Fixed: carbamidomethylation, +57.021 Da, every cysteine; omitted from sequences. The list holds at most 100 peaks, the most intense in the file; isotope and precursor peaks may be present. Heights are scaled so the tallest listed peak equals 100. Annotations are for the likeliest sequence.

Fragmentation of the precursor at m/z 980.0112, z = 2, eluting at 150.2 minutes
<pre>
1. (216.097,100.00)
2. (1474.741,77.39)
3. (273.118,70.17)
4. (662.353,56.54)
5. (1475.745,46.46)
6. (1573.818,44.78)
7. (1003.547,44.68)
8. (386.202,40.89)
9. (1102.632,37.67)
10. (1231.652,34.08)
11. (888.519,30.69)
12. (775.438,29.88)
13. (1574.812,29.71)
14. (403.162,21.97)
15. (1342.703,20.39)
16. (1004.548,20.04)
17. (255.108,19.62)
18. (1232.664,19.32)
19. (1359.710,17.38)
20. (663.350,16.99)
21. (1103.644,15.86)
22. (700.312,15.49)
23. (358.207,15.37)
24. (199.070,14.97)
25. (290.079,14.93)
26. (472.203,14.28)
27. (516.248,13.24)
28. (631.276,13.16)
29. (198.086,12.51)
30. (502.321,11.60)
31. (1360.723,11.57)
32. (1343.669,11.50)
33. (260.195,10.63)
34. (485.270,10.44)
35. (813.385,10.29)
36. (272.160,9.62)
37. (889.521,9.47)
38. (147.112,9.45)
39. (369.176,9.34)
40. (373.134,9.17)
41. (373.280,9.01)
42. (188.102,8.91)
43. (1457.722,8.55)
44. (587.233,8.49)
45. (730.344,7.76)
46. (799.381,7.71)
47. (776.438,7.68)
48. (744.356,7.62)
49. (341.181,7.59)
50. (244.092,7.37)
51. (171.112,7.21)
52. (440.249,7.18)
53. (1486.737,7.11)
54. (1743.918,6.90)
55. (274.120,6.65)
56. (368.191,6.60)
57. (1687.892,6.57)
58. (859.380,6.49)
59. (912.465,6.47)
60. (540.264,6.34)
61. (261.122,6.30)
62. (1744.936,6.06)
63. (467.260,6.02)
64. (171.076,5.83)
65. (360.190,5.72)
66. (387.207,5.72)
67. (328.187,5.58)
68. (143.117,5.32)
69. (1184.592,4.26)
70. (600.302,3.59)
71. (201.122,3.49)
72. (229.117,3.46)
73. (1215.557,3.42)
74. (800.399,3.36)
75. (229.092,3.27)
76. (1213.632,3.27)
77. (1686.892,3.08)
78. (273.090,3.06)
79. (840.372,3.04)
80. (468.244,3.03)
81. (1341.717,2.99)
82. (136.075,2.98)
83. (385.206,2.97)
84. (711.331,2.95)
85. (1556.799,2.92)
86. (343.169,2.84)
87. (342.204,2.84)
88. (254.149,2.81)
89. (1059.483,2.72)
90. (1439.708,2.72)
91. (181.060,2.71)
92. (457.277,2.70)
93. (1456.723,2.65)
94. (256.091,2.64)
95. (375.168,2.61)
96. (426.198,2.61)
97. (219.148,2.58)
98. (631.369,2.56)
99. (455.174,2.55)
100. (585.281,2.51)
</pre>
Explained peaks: y1 +K (147.112) | y2 +L (260.195) | y3 +I (373.280) | y4 +E (502.321) | y5 +C (662.353) | y6 +I (775.438) | y7 +L (888.519) | y8 +D (1003.547) | y10 +EV (1231.652) | y11 +Q (1359.710) | y12 +D (1474.741) | y13 +V (1573.818) | y14 +L (1686.892) | y15 +G (1743.918) | b2 +NT (216.097) | b3 +G (273.118) | b4 +L (386.202) | b5 +V (485.270) | b6 +D (600.302) | y10-H2O (1213.632) | y11-H2O (1341.717) | y11-NH3 (1342.703) | y12-H2O (1456.723) | y12-NH3 (1457.722) | y13-NH3 (1556.799) | b2-H2O (198.086) | b2-NH3 (199.070) | b3-H2O (255.108) | b3-NH3 (256.091) | b4-H2O (368.191) | b4-NH3 (369.176) | b5-H2O (467.260) | b5-NH3 (468.244) | b7-NH3 (711.331) | b8-NH3 (840.372) | a2 (188.102) | a4 (358.207) | a5 (457.277) | int(GL-CO) (143.117) | int(GL) (171.112) | int(EV-CO) (201.122) | int(EV) (229.117) | int(DQ) (244.092) | int(TGL-H2O) (254.149) | int(TGL) (272.160) | int(IC) (274.120) | int(CE) (290.079) | int(LVD) (328.187) | int(DLI) (342.204) | int(DQE) (373.134) | int(GLVD) (385.206) | int(LIC) (387.207) | int(ICE) (403.162) | int(VDQE) (472.203) | int(LICE) (516.248) | y5 iso1 (663.350) | y6 iso1 (776.438) | y7 iso1 (889.521) | y8 iso1 (1004.548) | y10 iso1 (1232.664) | y11 iso1 (1360.723) | y12 iso1 (1475.745) | y13 iso1 (1574.812) | y15 iso1 (1744.936)
Candidate peptides:
- NTGLVDQEVDLICEILK (0.99)
Calculated monoisotopic mass: 1958.0030 Da
Explained intensity: 81%
Cleavages seen: 14 of 16
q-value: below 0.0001

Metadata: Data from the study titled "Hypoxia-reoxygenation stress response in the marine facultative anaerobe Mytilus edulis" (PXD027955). Sample origin: Mytilus edulis. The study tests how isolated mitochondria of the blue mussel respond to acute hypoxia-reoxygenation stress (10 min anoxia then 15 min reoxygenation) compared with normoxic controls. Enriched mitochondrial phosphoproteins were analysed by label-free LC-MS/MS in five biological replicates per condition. Proteins were digested with trypsin. Analysis was carried out on Q Exactive.